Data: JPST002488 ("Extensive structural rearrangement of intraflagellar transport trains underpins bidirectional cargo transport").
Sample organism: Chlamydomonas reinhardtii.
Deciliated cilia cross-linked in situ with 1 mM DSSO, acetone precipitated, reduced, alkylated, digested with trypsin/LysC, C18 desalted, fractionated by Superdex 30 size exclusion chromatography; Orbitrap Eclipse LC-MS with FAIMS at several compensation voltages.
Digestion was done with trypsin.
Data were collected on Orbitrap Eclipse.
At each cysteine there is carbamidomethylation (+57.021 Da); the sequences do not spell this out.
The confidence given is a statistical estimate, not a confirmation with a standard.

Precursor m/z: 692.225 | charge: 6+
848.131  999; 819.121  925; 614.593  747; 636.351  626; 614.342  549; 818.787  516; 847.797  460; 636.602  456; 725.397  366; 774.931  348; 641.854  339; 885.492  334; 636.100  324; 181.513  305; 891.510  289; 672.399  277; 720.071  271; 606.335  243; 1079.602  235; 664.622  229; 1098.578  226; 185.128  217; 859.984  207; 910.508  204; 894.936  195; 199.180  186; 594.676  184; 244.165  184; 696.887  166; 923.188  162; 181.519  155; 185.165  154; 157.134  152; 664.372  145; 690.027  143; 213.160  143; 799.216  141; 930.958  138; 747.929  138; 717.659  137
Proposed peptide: ALLGGDLTQTQLAVLLSPAQPHAAPAAAQPPREVQVLHLR
Reliability: 60%
Next best: none of these, 40%
Precursor neutral mass: 4147.306 Da
What each peak is: a2 (157.134), b2 (185.128), y16³⁺ (594.676), y11²⁺ (672.399), y20³⁺ (720.071), y23³⁺ (818.787), y23³⁺ iso1 (819.121), y24³⁺ (847.797), y24³⁺ iso1 (848.131), y25³⁺ (885.492), y16²⁺ (891.510), y26³⁺ (923.188), y20²⁺ (1079.602), b11 (1098.578)